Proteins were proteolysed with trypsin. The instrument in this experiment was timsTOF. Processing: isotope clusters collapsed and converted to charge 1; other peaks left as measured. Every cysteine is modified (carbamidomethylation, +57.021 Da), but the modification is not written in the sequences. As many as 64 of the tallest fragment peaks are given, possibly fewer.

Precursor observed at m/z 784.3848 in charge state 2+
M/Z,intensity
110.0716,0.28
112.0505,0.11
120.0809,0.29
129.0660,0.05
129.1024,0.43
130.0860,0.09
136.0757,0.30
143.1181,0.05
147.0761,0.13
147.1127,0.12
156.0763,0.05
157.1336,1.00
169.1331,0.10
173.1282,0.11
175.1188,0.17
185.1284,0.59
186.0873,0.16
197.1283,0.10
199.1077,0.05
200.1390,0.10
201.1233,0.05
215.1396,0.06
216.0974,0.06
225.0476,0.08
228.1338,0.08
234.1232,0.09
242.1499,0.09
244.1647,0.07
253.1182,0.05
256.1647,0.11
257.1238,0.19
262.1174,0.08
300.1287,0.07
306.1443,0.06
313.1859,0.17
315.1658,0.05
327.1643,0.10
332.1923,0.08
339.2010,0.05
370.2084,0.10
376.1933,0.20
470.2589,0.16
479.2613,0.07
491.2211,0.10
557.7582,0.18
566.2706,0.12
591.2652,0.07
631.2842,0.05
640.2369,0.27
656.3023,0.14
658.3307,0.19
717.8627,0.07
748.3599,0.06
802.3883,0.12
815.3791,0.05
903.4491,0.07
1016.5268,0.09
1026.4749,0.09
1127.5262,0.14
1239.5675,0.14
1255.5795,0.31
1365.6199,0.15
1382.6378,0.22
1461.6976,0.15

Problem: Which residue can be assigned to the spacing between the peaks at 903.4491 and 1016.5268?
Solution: For a gap of 113.0777, the match is leucine or isoleucine (L/I), with residue mass 113.0841.

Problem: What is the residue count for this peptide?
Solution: Residues: 15.

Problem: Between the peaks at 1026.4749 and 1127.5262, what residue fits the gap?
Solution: The step is 101.0513; threonine (T) has residue mass 101.0477 and matches it.

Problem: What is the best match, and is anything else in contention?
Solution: AIQGATSHHLGQNFS 0.99

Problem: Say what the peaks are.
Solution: {"a2": 157.1336, "b2": 185.1284, "y12": 1255.5795, "F immonium": 120.0809, "H immonium": 110.0716, "int QGA": 257.1238, "b13^2": 658.3307, "b3": 313.1859, "int QG": 186.0873, "y13-H2O": 1365.6199, "y10": 1127.5262, "y7": 802.3883, "b4": 370.2084, "int NF-CO": 234.1232, "b10": 1016.5268, "y9": 1026.4749, "int IQ": 242.1499, "int NF": 262.1174, "b9": 903.4491, "y11-NH3^2": 591.2652, "int GQN": 300.1287, "y2": 253.1182, "int GA": 129.0660}

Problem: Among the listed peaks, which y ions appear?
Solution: y2, y7, y9, y10 and y12.

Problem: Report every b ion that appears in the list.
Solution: b2, b3, b4, b9, b10 and b13.

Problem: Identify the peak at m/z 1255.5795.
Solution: Ion y12 is the peak at m/z 1255.5795: the last 12 residues (GATSHHLGQNFS), charge 1+.